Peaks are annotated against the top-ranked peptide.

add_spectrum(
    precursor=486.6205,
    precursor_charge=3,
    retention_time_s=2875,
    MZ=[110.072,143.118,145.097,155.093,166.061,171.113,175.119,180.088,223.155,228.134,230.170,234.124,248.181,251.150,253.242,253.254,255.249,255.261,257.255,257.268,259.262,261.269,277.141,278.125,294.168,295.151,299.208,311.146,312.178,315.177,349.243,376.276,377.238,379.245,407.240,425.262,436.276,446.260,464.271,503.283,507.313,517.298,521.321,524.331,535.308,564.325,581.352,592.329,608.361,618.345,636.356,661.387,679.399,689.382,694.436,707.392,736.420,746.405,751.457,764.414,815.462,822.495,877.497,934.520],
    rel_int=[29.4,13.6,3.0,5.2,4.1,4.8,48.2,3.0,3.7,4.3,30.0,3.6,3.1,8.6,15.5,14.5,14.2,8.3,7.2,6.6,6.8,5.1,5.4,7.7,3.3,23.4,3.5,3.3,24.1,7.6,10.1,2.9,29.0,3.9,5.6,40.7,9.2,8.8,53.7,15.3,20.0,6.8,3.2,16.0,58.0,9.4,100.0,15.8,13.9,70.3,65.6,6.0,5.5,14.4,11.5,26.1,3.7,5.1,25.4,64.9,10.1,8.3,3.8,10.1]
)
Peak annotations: 110.072 (H immonium), 143.118 (GL-CO internal), 171.113 (GL internal), 175.119 (y(1)), 223.155 (IH-CO internal), 228.134 (GLG internal), 230.170 (cleaved tag), 251.150 (IH internal), 294.168 (y(2)-H2O), 295.151 (y(2)-NH3), 312.178 (y(2)), 349.243 (a(1)), 377.238 (b(1)), 407.240 (GVIH internal), 425.262 (y(3)), 436.276 (a(2)), 446.260 (b(2)-H2O), 464.271 (b(2)), 507.313 (a(3)), 517.298 (b(3)-H2O), 524.331 (y(4)), 535.308 (b(3)), 564.325 (y(5)-NH3), 581.352 (y(5)), 608.361 (a(4)), 618.345 (b(4)-H2O), 636.356 (b(4)), 679.399 (a(5)), 689.382 (b(5)-H2O), 694.436 (y(6)), 707.392 (b(5)), 736.420 (a(6)), 746.405 (b(6)-H2O), 751.457 (y(7)), 764.414 (b(6)), 822.495 (y(8)), 877.497 (b(7)), 934.520 (b(8))
Rank 1: (tmt)-FSATAGLGVIHR
P(correct): 99%
Modified residues: a TMT 6/10/11-plex tag on the N-terminus
Chemical formula: C63[13C]4H109N18[15N]O17
Calculated monoisotopic mass: 1456.8353 Da
Matched intensity: 83%
Bonds covered: 11 of 11
From protein: 26S proteasome non-ATPase regulatory subunit 1 homolog (KIW84_070205, A0A9D4ZTB4)
Species: Pisum sativum
Observed mass: 1456.840 Da

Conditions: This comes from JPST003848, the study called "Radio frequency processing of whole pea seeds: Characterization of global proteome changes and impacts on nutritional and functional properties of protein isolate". The sample was obtained from Lathyrus oleraceus subsp. oleraceus. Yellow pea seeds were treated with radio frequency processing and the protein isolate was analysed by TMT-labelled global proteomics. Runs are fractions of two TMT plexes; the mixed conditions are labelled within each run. enzyme=trypsin. The spectra were recorded on Q Exactive.